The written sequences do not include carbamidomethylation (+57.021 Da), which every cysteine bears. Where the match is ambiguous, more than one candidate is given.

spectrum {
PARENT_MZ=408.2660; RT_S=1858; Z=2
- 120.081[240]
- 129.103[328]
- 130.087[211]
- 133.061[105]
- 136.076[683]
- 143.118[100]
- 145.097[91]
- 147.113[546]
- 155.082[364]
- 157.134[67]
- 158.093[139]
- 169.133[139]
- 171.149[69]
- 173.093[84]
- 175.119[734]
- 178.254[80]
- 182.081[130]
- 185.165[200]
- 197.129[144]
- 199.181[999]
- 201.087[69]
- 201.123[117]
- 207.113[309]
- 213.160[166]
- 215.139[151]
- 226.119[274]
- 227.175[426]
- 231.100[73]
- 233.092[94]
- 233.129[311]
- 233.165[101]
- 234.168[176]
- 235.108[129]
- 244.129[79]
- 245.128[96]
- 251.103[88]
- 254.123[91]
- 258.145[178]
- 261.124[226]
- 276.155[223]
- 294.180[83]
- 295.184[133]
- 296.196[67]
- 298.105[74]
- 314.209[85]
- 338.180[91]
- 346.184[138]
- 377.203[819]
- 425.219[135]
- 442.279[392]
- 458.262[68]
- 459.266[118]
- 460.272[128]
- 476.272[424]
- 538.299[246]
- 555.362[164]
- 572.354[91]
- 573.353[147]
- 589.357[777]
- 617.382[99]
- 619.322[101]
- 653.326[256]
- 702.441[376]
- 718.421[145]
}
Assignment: ILIVTEK (confident)
Error: +1.3 ppm
Intensity explained: 40%
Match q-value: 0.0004
Order taken from the database: none
Peak identities: a2 at 199.181, y3 at 377.203, y5 at 589.357, y1 at 147.113, b2 at 227.175, y4 at 476.272, y6 at 702.441, y1-H2O at 129.103, y2 at 276.155, y1-NH3 at 130.087, y2-H2O at 258.145, y5^2 at 295.184, IVT internal at 314.209, y4-H2O at 458.262, IVT-H2O internal at 296.196

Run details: The sample was obtained from Moorella thermoacetica ATCC 39073. The sample: strain: ATCC 39073. For digestion, trypsin was used. The instrument was Orbitrap Fusion Lumos, and the fragmentation method was HCD.